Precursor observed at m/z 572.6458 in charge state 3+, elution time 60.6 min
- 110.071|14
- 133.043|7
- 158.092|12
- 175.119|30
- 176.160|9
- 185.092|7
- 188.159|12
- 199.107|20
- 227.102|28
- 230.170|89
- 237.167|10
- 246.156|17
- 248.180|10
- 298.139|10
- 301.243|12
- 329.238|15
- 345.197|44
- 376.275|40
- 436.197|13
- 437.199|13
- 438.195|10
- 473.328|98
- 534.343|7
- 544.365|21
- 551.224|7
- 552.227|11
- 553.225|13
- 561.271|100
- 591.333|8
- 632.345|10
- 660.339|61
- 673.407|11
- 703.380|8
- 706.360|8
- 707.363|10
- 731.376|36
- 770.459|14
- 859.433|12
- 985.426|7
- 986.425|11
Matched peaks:
185.092: int SP
199.107: int PE-28
227.102: int PE
230.170: whole tag
237.167: y2^2
298.139: int PEA
345.197: b1
376.275: y1
473.328: y2
544.365: y3
561.271: b3
632.345: a4
660.339: b4
673.407: y4
703.380: a5
731.376: b5
770.459: y5
859.433: b6
Proposed sequence: [TMT6plex]-N[Deamidated]TDVAQSPEAPK[TMT6plex]
Assignment confidence: 99%
Mods: a TMT 6/10/11-plex tag on the N-terminus, deamidation on N1 and a TMT 6/10/11-plex tag on K12 | Formula: C68[13C]8H124N16[15N]2O26 | Mass error: +0.7 ppm | Share of listed intensity explained: 71% | Backbone bonds with an ion: 10 of 11 | Neutral mass: 1714.916 Da | Residues the ladder does not order: T2-D3

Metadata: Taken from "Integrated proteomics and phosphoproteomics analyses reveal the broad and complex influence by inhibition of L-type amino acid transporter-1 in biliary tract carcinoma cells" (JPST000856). In terms of species, the sample is from Homo sapiens. The proteins had been digested by trypsin. Instrument | Q Exactive.